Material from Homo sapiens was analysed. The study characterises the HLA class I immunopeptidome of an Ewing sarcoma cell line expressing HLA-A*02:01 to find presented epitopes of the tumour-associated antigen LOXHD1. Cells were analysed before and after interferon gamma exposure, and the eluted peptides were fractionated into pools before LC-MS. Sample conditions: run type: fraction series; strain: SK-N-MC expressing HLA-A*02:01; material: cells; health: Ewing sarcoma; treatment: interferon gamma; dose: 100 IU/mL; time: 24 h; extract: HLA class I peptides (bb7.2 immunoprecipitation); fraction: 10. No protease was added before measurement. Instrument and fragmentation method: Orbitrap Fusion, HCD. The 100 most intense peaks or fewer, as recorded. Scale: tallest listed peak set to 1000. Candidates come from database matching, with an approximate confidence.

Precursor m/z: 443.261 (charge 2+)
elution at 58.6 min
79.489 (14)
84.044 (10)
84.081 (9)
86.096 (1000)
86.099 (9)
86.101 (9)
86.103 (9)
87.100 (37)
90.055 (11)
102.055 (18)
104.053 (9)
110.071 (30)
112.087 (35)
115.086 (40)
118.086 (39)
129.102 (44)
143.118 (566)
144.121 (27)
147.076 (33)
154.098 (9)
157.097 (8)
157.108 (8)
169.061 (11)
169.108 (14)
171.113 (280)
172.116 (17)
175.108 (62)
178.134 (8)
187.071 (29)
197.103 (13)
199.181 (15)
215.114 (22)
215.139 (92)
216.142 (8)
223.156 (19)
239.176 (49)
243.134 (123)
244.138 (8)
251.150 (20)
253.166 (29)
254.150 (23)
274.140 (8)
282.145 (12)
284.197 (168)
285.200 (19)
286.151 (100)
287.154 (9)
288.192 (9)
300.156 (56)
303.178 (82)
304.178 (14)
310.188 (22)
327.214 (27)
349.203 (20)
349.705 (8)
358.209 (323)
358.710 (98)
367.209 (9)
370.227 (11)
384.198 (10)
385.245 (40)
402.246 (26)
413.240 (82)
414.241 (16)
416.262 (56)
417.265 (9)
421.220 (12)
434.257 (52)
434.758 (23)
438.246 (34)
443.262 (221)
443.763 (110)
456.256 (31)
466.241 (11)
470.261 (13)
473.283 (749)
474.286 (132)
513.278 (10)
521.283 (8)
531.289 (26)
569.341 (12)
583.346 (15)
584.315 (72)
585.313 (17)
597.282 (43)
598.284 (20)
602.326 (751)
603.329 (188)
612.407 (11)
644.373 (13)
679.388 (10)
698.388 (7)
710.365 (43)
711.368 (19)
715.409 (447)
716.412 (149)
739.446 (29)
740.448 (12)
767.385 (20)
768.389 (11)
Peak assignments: 84.044 [immonium E-H2O] | 86.096 [immonium L/I] | 90.055 [y1] | 102.055 [immonium E] | 112.087 [immonium R-NH3] | 143.118 [a2] | 144.121 [a2 13C] | 147.076 [y2] | 169.061 [int. EG-H2O] | 171.113 [b2] | 172.116 [b2 13C] | 187.071 [int. EG] | 215.139 [int. LE-CO] | 216.142 [int. LE-CO 13C] | 243.134 [int. LE] | 244.138 [int. LE 13C] | 282.145 [int. LEG-H2O] | 284.197 [b3] | 285.200 [b3 13C] | 286.151 [y3-NH3] | 287.154 [y3-NH3 13C] | 300.156 [int. LEG] | 303.178 [y3] | 304.178 [y3 13C] | 327.214 [int. GIR] | 349.203 [y7-H2O²⁺] | 349.705 [y7-H2O²⁺ 13C] | 358.209 [y7²⁺] | 358.710 [y7²⁺ 13C] | 370.227 [b7²⁺] | 385.245 [a4] | 413.240 [b4] | 414.241 [b4 13C] | 416.262 [y4] | 417.265 [y4 13C] | 434.257 [precursor-H2O²⁺] | 434.758 [precursor-H2O²⁺ 13C] | 443.262 [precursor²⁺] | 443.763 [precursor²⁺ 13C] | 456.256 [y5-NH3] | 470.261 [b5] | 473.283 [y5] | 474.286 [y5 13C] | 583.346 [b6] | 584.315 [y6-H2O] | 585.313 [y6-H2O 13C] | 602.326 [y6] | 603.329 [y6 13C] | 698.388 [y7-NH3] | 715.409 [y7] | 716.412 [y7 13C] | 739.446 [b7] | 740.448 [b7 13C]
Candidate peptides:
  GLLEGIRGA | 0.99
Modifications: none
Theoretical neutral mass: 884.5080 Da
Intensity explained: 87%
Bond coverage: 7 of 8
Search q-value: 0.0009
Protein: TSC22 domain family protein 4 (TSC22D4, Q9Y3Q8)
Residues: 107-115
Measured neutral mass: 884.507 Da